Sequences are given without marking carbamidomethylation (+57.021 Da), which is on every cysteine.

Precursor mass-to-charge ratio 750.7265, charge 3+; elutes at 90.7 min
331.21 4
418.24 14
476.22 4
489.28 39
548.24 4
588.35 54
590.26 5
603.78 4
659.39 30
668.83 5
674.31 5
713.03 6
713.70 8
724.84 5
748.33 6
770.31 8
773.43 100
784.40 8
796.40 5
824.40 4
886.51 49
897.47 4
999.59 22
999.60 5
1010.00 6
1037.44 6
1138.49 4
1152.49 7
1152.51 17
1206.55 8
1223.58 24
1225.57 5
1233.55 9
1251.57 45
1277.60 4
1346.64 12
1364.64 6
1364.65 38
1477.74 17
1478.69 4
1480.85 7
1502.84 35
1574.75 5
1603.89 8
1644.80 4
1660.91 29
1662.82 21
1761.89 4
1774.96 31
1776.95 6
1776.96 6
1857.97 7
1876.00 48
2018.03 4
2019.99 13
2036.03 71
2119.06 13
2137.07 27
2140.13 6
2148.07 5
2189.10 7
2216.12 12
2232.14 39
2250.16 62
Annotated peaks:
m/z 331.21: y3
m/z 418.24: y4
m/z 476.22: b4
m/z 489.28: y5
m/z 588.35: y6
m/z 590.26: b5
m/z 659.39: y7
m/z 713.03: y21^3
m/z 748.33: b7
m/z 773.43: y8
m/z 886.51: y9
m/z 999.59: y10
m/z 1010.00: y20-NH3^2
m/z 1152.49: b11
m/z 1223.58: a12
m/z 1233.55: b12-H2O
m/z 1251.57: b12
m/z 1346.64: b13-H2O
m/z 1364.65: b13
m/z 1477.74: b14
m/z 1502.84: y15
m/z 1574.75: b15-NH3
m/z 1603.89: y16
m/z 1644.80: b16-H2O
m/z 1660.91: y17
m/z 1662.82: b16
m/z 1761.89: b17
m/z 1774.96: y18
m/z 1857.97: y19-H2O
m/z 1876.00: y19
m/z 2018.03: y20-H2O
m/z 2036.03: y20
m/z 2119.06: y21-H2O
m/z 2137.07: y21
m/z 2250.16: precursor
Best hit: ITCTNGTPIDGVLINAVASVGR with a sodium ion in place of a proton (+21.982 Da) (unlocalised) (0.90)

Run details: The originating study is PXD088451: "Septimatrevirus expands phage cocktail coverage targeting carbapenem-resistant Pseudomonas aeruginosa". The proteins underwent trypsin digestion. Which instrument? timsTOF HT.